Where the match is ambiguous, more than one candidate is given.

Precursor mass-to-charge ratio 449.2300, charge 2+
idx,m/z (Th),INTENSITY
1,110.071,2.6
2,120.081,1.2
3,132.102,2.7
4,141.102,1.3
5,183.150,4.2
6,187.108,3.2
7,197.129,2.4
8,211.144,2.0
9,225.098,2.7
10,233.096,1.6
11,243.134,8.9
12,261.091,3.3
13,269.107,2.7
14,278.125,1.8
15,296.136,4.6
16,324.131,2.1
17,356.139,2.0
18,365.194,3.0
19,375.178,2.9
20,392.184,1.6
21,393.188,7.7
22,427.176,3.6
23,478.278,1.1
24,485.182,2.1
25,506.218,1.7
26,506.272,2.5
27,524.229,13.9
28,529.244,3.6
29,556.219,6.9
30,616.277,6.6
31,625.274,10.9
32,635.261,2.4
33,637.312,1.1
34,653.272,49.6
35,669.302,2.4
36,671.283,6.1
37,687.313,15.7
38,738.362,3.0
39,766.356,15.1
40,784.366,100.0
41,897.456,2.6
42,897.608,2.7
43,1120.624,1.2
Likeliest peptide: LPASHMEL
P(correct): 0.99
Modified residues: none; Molecular formula: C39H64N10O12S; Mass error: +3.2 ppm; Share of listed intensity explained: 85%; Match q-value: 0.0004; Protein: Endoplasmic reticulum mannosyl-oligosaccharide 1,2-alpha-mannosidase (MAN1B1, Q9UKM7); Protein's organism: Homo sapiens; Measured neutral mass: 896.445 Da; Order taken from the database: none
What each peak is:
  132.102 y1 +L
  392.184 y3 +ME
  529.244 y4 +H
  616.277 y5 +S
  687.313 y6 +A
  784.366 y7 +P
  211.144 b2 +LP
  506.272 b5 +ASH
  637.312 b6 +M
  766.356 b7 +E
  243.134 y2-H2O
  669.302 y6-H2O
  183.150 a2
  478.278 a5
  738.362 a7
  897.456 parent
  225.098 int(SH)
  233.096 int(ME-CO)
  261.091 int(ME)
  269.107 int(HM)
  278.125 int(ASH-H2O)
  296.136 int(ASH)
  356.139 int(SHM)
  393.188 int(PASH)
  427.176 int(ASHM)
  485.182 int(SHME)
  524.229 int(PASHM)
  653.272 int(PASHME)
  110.071 Imm-H

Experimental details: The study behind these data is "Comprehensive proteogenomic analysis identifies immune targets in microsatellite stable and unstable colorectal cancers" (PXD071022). The sample was obtained from Homo sapiens. Recorded for this sample: material: primary tumor tissue (colon); clinical group: colorectal adenocarcinoma; extract: HLA class I peptides (W6/32 immunoprecipitation). No enzymatic digestion preceded the measurement of these peptides. Which instrument? Orbitrap Ascend.